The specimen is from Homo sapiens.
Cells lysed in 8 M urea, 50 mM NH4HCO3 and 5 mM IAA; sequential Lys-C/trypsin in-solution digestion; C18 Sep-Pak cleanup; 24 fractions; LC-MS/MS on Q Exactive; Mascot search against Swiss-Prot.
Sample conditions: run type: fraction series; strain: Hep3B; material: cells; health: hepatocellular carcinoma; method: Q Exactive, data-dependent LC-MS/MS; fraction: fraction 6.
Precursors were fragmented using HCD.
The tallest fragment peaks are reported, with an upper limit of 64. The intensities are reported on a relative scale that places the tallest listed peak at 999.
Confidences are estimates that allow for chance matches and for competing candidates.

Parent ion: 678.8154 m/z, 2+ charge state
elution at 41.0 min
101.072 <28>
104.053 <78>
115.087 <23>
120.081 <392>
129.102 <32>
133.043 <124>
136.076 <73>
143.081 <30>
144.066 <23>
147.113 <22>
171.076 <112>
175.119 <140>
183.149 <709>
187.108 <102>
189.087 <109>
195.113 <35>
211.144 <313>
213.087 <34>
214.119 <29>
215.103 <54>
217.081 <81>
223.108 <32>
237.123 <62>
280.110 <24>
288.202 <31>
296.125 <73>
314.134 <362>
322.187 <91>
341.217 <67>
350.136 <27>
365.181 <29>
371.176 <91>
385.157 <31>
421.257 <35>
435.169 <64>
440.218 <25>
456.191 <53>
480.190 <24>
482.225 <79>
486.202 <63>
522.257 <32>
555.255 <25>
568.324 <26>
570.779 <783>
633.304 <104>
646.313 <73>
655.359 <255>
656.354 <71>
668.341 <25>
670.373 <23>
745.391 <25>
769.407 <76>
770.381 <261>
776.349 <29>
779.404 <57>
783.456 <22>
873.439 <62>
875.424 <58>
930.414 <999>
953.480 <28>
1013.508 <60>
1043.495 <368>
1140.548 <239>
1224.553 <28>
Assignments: 175.119 = y1 +R | 322.187 = y2 +F | 421.257 = y3 +V | 568.324 = y4 +F | 655.359 = y5 +S | 770.381 = y6 +D | 930.414 = y7 +C[+57.0215] | 1043.495 = y8 +L | 522.257 = y8++ | 1140.548 = y9 +P | 570.779 = y9++ | 217.081 = b2 +N[+0.9840]T | 314.134 = b3 +P | 296.125 = b3-H2O | 189.087 = a2 | 183.149 = int PL-CO | 211.144 = int PL | 350.136 = int DSF | 371.176 = int PLC[+57.0215] | 486.202 = int PLC[+57.0215]D | 120.081 = imm. F | 133.043 = imm. C(cam)
Top hit: N[+0.9840]TPLC[+57.0215]DSFVFR (confidence 99%)
Molecular formula: C60H89N15O19S | Error: -1.3 ppm | Explained intensity: 74% | Bonds covered: 9 of 10 | From protein: Fatty acid CoA ligase Acsl3 (ACSL3, O95573) | Residues: 425-435 | Organism: Homo sapiens | Observed mass: 1355.616 Da | Order not shown by the fragments: N1-T2